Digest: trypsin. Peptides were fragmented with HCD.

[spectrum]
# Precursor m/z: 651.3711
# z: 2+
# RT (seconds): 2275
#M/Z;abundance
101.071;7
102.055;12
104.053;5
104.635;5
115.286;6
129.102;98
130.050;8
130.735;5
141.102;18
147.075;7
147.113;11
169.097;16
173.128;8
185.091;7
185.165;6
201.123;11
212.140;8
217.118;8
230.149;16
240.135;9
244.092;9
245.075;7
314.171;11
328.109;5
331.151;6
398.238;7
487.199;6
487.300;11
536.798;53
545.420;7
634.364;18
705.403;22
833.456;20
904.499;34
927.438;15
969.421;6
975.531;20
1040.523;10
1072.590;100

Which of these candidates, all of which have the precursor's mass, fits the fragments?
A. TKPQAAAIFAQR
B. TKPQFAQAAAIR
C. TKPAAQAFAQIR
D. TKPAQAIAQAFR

C, i.e. TKPAAQAFAQIR. Series b and y, matched ions: 6 for A, 4 for B, 10 for C and 7 for D.

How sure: 0.99
Matched peaks:
- y(10), 1072.590
- y(10)(2+), 536.798
- y(8), 904.499
- y(6), 705.403
- y(7), 833.456
- y(9), 975.531
- internal-PA-CO, 141.102
- y(5), 634.364
- internal-PA, 169.097
- b(2), 230.149
- y(4), 487.300
- internal-PAA, 240.135
- b(2)-H2O, 212.140
- b(4), 398.238
- imm Q, 101.071